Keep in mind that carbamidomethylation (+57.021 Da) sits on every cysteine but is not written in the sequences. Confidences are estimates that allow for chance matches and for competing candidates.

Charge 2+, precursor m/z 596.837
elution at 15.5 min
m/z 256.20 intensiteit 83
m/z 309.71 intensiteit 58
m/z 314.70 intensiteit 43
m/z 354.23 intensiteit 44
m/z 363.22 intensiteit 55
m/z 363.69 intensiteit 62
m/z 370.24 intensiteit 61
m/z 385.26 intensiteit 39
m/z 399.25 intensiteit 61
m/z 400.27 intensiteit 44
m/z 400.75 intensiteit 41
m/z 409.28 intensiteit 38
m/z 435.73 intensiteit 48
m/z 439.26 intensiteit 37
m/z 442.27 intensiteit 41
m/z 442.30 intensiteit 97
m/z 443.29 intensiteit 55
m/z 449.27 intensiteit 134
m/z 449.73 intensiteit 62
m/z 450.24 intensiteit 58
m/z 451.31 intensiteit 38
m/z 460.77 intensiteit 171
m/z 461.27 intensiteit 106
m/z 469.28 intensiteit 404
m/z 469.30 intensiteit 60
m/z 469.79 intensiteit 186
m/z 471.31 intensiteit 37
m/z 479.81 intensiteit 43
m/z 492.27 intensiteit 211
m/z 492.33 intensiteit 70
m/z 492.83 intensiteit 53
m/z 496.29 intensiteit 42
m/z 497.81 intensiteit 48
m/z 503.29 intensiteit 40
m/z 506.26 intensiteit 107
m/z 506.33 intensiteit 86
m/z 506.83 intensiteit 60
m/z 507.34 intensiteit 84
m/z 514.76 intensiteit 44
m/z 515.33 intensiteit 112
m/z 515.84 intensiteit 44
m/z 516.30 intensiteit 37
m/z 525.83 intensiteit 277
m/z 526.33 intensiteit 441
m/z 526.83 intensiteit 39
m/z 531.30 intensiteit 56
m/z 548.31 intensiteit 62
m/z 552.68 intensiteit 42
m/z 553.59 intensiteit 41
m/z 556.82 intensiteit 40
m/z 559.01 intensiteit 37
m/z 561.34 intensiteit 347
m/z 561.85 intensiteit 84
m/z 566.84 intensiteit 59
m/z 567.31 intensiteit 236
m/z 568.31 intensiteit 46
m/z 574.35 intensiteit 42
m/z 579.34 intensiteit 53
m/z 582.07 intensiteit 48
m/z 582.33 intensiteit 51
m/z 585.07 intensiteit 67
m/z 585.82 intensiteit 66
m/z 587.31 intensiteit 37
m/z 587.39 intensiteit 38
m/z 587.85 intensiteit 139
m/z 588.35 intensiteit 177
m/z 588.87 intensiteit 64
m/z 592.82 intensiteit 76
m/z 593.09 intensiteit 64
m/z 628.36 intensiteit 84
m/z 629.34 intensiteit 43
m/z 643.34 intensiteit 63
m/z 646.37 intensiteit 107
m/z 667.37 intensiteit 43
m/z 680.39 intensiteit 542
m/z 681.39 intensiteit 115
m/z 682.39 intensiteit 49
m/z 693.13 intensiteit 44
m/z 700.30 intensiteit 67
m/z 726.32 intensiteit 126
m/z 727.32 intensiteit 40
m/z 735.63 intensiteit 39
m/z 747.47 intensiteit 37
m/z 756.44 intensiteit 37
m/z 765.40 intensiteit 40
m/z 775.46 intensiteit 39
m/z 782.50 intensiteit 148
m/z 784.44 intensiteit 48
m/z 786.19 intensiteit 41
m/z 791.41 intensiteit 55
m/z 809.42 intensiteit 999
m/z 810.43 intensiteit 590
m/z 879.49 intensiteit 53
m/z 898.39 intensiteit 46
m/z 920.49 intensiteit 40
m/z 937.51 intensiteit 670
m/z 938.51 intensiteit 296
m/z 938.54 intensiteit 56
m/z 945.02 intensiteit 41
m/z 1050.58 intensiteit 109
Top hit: AALKEIRTQY [99%]
Molecular formula: C53H89N15O16
Cleavages seen: 9 of 9
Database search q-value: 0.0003
Protein's organism: Homo sapiens
Measured neutral mass: 1191.659 Da
Termini: one end was not made by the enzyme
Ions assigned: 567.31 [y4], 680.39 [y5], 809.42 [y6], 937.51 [y7], 469.28 [y7++], 1050.58 [y8], 525.83 [y8++], 561.34 [y9++], 256.20 [b3], 782.50 [b7], 442.30 [b8++], 506.26 [b9++], 791.41 [y6-H2O], 920.49 [y7-NH3], 496.29 [b5-NH3], 587.85 [parent-H2O++], 568.31 [y4 isotope], 681.39 [y5 isotope], 810.43 [y6 isotope], 938.51 [y7 isotope]

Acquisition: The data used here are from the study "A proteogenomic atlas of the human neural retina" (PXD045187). The sample originates from Homo sapiens. Digestion: chymotrypsin. The instrument in this experiment was timsTOF Pro 2. Fragment masses are of low resolution, good to about 0.5 m/z.